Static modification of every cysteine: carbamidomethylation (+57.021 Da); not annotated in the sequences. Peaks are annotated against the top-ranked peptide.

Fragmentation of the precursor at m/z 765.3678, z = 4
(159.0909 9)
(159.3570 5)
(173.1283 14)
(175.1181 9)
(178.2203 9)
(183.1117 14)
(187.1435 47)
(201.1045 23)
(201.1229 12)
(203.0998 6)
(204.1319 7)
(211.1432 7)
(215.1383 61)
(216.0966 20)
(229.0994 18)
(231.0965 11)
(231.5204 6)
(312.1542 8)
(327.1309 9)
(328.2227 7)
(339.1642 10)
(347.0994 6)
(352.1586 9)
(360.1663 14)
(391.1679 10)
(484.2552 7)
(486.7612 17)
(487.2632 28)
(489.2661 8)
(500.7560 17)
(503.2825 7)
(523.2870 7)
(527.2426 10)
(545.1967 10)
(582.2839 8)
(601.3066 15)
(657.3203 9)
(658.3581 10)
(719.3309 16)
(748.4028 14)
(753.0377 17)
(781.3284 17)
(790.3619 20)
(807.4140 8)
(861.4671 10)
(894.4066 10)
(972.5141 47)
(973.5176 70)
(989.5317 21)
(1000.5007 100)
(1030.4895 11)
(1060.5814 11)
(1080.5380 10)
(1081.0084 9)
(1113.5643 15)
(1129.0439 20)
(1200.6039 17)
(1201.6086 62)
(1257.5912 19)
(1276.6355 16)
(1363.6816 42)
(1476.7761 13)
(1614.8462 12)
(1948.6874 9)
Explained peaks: 175.12 y1+, 719.33 y5+, 360.17 y5++, 790.36 y6+, 1000.50 y8+, 500.76 y8++, 1276.64 y10+, 1363.68 y11+, 1476.78 y12+, 807.41 y13++, 1080.54 y18++, 1129.04 y19++, 753.04 y19+++, 1257.59 y21++, 201.12 b2+, 183.11 b2-H2O+, 312.15 b3-H2O+, 527.24 b5-H2O+, 173.13 a2+, 347.10 int. CAD, 352.16 int. DVH, 159.09 imm W
Best match: VTESQWAPTCADVHISYLPLAHMFER
Reliability: 0.90
PTMs: only the fixed ones
Elemental formula: C137H204N36O40S2
Calculated mass: 3057.4477 Da
Error: -1.8 ppm
Bond coverage: 12 of 25
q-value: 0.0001
From protein: Isoform 2 of Long-chain-fatty-acid--CoA ligase 6 (ACSL6, Q9UKU0-2)
Location: 303-328
Taxon: Homo sapiens
Neutral mass: 3057.442 Da
Likely interfering peptide: TLLPMPGVMVGDIGK, charge 2, m/z 764.42; its peaks: 204.13 y2+, 215.14 b2+, 328.22 b3+, 489.27 y5+, 972.51 y10+, 1200.60 y12+

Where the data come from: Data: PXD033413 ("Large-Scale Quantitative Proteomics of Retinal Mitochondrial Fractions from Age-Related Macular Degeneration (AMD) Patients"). The material is from Homo sapiens. Conditions of this sample: material: retinal pigment epithelium, organelle-enriched fraction; clinical group: no AMD (Minnesota Grading System stage 1). Digested with trypsin. MS used: Orbitrap Fusion Lumos.